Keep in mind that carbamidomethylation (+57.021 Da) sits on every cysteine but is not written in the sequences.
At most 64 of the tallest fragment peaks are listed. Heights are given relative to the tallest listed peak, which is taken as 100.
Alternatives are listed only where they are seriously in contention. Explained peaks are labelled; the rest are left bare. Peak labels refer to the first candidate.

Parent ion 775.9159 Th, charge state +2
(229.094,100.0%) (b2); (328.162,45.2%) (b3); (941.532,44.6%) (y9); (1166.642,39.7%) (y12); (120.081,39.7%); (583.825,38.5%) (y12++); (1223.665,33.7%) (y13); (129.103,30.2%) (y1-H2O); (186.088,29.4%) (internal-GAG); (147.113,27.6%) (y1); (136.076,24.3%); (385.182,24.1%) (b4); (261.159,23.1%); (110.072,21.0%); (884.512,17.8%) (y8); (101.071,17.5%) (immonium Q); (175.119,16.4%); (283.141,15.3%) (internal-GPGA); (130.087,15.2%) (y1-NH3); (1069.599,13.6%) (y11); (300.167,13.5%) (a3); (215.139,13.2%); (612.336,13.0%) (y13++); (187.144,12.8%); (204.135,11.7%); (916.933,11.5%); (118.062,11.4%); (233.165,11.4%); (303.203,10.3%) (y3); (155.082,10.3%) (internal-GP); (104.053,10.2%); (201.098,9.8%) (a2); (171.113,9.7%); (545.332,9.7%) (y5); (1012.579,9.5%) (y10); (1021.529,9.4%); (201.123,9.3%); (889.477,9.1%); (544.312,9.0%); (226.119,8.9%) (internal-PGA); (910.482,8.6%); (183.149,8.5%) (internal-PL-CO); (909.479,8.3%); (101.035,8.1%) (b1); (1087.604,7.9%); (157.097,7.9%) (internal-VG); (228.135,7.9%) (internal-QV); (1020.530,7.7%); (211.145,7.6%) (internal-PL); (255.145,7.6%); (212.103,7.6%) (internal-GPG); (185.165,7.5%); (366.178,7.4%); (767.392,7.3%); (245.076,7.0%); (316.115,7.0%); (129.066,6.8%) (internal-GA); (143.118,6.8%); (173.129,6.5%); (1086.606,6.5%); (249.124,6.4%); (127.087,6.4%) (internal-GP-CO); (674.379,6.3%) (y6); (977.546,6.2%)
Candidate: [+43.0058]-GQVGPGAGPLELEGVK - secure
Elemental formula: C67H111N19O23 | Precursor mass error: +4.7 ppm | Source protein: Vasorin (VASN, Q6EMK4) | Residues: 613-628

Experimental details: Taxon: Homo sapiens. Experimental condition: material: cell line; strain: KURAMOCHI. Digest: trypsin. Fragmentation was done with HCD.